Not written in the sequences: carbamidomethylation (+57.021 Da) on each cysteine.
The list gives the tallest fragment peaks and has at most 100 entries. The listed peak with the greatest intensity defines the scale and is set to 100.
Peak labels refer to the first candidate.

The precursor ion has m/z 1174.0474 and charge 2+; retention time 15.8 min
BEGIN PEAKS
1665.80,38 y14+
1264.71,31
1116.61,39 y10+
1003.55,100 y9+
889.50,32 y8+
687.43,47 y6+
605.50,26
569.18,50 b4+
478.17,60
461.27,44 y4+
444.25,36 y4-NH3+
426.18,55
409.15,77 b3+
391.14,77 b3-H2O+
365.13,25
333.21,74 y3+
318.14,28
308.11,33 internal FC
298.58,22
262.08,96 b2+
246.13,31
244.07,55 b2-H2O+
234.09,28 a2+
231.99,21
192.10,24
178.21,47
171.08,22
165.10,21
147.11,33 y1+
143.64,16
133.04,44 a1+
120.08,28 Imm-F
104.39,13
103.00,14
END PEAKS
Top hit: CTFCICQNFLNSDLLQSVK - near certain, 99%
Mods: only the fixed ones
Formula: C100H159N27O32S3
Error: -0.2 ppm
Backbone bonds with an ion: 11 of 18
Neutral mass: 2346.080 Da
Order not shown by the fragments: C1-T2, C6-F9, S12-D13, S17-V18

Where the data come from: The peptides come from proteins digested with trypsin. These spectra were measured on Orbitrap Fusion Lumos.